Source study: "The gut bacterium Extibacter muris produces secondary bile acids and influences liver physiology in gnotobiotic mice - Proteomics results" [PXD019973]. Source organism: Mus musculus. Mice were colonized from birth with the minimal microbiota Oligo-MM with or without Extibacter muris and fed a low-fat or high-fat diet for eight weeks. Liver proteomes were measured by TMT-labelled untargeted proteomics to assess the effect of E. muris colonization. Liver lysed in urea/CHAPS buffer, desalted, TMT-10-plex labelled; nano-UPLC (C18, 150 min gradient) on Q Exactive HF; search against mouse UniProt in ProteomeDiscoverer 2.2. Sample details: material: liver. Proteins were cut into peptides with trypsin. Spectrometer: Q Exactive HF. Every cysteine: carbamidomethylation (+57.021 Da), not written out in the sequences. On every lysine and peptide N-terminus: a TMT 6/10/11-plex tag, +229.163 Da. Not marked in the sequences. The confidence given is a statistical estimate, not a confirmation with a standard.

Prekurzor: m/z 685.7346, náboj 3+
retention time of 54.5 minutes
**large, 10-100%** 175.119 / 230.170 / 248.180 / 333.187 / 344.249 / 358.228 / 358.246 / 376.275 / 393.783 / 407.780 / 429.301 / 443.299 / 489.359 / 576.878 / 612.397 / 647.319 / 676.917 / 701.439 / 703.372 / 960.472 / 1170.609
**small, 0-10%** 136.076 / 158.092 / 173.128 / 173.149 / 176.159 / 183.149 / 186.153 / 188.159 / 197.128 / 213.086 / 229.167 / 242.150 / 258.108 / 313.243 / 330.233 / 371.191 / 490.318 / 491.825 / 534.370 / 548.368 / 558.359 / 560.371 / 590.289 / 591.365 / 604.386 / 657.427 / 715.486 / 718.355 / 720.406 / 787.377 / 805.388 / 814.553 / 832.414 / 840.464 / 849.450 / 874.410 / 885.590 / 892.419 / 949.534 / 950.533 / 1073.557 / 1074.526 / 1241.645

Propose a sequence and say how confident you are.
QKVAPLGAELQESAR 99%

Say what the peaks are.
{"y1": 175.119, "y3": 333.187, "y5": 590.289, "y6": 703.372, "y7": 832.414, "y9": 960.472, "y10": 1073.557, "y11": 1170.609, "y12": 1241.645, "b1": 358.228, "b2": 715.486, "b2++": 358.246, "b3": 814.553, "b3++": 407.780, "b4": 885.590, "b4++": 443.299, "b5++": 491.825, "b6++": 548.368, "b7++": 576.878, "b8++": 612.397, "b9++": 676.917, "y1-NH3": 158.092, "a1": 330.233, "int(LGA)": 242.150, "int(GAE)": 258.108, "int(ELQ)": 371.191, "tag ion": 230.170}

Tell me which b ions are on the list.
b1, b2, b3, b4, b5, b6, b7, b8 and b9.